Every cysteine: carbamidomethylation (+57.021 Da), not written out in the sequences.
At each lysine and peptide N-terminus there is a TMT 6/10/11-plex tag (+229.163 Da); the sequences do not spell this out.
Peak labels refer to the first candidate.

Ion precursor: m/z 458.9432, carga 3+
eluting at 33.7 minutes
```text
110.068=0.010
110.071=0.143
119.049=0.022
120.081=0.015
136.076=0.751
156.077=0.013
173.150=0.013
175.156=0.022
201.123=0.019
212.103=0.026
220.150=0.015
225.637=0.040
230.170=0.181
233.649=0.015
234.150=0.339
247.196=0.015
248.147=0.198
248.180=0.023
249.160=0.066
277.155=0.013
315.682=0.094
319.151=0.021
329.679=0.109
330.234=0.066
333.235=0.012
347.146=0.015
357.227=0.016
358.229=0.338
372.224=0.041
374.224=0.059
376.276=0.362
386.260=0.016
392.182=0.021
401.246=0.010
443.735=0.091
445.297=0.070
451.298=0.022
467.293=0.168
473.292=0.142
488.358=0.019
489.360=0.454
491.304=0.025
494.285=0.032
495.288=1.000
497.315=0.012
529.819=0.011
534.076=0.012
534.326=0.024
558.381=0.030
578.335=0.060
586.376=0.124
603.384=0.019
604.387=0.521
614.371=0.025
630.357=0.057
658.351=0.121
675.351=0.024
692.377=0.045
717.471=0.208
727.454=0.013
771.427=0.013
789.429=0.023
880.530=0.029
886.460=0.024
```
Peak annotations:
b2: 495.288
immonium Y: 136.076
y3: 604.387
y2: 489.360
y1: 376.276
b1: 358.229
y4: 717.471
b2^2: 248.147
tag ion: 230.170
a2: 467.293
immonium H: 110.071
y3-H2O: 586.376
b3: 658.351
b3^2: 329.679
b5^2: 443.735
a1: 330.234
internal-YI-CO: 249.160
a3: 630.357
y5: 880.530
b5: 886.460
internal-YID: 392.182
internal-YI: 277.155
Best hit: QHYIDLK (firm, 99%)
Modifications: only the fixed ones | Molecular formula: C58[13C]8H105N13[15N]2O16 | Calculated mass: 1373.8073 Da | Precursor mass error: +0.4 ppm | Backbone bonds with an ion: 6 of 6 | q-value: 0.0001 | Species: Felis catus

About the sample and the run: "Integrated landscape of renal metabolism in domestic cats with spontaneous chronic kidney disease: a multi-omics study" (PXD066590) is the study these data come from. The sample was prepared from Felis catus. Sample details: material: kidney medulla. The proteins underwent trypsin digestion. Spectra from Orbitrap Fusion Lumos.